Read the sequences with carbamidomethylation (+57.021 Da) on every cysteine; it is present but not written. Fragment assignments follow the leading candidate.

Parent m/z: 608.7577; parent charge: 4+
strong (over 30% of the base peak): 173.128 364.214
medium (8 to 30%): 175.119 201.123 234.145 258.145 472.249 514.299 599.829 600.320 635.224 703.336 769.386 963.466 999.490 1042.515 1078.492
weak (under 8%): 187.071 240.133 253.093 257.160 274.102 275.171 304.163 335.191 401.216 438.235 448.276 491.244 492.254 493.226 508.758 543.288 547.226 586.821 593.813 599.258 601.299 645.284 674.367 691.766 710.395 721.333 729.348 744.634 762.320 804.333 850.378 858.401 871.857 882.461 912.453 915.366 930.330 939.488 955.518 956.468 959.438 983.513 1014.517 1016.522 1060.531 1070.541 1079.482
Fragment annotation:
  173.128 a2
  201.123 b2
  257.160 y2-H2O
  258.145 y2-NH3
  274.102 SGE internal
  275.171 y2
  491.244 y4
  721.333 y6
  744.634 y19(3+)
  850.378 y7
  871.857 y14(2+)
  963.466 y8
  1078.492 y9
Interpretation: TVSGEESHCE(+14.02)SHDLETESEQK (0.20) / TVSGE(+14.02)ESHCESHDLETESEQK (0.10) / TVSGEE(+14.02)SHCESHDLETESEQK (0.10) / something else (0.60)
Neutral mass: 2431.002 Da

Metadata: The sample was prepared from Mus musculus. Conditions of this sample: material: whole brain lysate immunoprecipitate; treatment: control IgG IP; extract: gel plug in-gel tryptic digest. For digestion, trypsin was used. The experiment used Q Exactive Plus as its mass spectrometer.